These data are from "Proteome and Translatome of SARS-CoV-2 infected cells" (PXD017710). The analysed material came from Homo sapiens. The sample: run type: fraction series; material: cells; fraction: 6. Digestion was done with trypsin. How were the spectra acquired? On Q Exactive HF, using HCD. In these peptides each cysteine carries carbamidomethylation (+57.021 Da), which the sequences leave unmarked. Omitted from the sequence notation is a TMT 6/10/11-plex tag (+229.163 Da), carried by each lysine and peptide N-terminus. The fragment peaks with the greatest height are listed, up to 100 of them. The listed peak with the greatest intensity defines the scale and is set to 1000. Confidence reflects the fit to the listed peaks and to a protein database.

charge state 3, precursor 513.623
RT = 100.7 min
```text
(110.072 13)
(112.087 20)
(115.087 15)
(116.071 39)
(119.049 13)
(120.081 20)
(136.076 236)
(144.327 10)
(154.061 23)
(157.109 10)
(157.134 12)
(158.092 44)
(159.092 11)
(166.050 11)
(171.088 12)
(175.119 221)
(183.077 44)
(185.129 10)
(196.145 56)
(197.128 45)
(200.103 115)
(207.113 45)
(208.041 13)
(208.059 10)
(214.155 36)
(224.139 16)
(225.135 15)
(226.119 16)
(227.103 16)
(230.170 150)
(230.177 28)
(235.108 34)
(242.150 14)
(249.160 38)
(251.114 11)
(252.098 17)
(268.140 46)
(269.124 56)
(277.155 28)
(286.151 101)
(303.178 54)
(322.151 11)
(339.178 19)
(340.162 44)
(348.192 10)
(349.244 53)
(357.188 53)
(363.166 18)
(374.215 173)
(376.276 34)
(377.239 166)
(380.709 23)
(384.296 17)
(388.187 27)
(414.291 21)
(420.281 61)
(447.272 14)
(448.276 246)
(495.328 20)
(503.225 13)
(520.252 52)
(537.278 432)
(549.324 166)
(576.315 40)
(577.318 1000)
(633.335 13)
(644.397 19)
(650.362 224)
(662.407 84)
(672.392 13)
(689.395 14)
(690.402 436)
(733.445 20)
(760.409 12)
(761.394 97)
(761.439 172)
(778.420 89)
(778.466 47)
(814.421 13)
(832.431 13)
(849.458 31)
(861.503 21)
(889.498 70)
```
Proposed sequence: FAELAQIYAQR, 99%
Mods: only the fixed ones | Molecular formula: C68[13C]4H112N17[15N]O19 | Monoisotopic mass: 1537.8456 Da | Bond coverage: 10 of 10 | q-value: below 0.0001 | From protein: Omega-amidase NIT2 (NIT2, Q9NQR4) | Order not fixed by the main ion series: none
Assigned peaks:
  112.087 R-NH3 immonium
  120.081 F immonium
  136.076 Y immonium
  157.109 y(1)-H2O
  157.134 int(LA-CO)
  158.092 y(1)-NH3
  175.119 y(1)
  185.129 int(LA)
  200.103 int(AQ)
  207.113 int(YA-CO)
  214.155 int(QI-CO)
  230.170 tag ion
  235.108 int(YA)
  242.150 int(QI)
  249.160 int(IY-CO)
  277.155 int(IY)
  286.151 y(2)-NH3
  303.178 y(2)
  348.192 int(IYA)
  349.244 a(1)
  357.188 y(3)-NH3
  363.166 int(YAQ)
  374.215 y(3)
  377.239 b(1)
  420.281 a(2)
  448.276 b(2)
  520.252 y(4)-NH3
  537.278 y(4)
  549.324 a(3)
  577.318 b(3)
  633.335 y(5)-NH3
  650.362 y(5)
  662.407 a(4)
  672.392 b(4)-H2O
  690.402 b(4)
  733.445 a(5)
  761.394 y(6)-NH3
  761.439 b(5)
  778.420 y(6)
  832.431 y(7)-NH3
  849.458 y(7)
  861.503 a(6)
  889.498 b(6)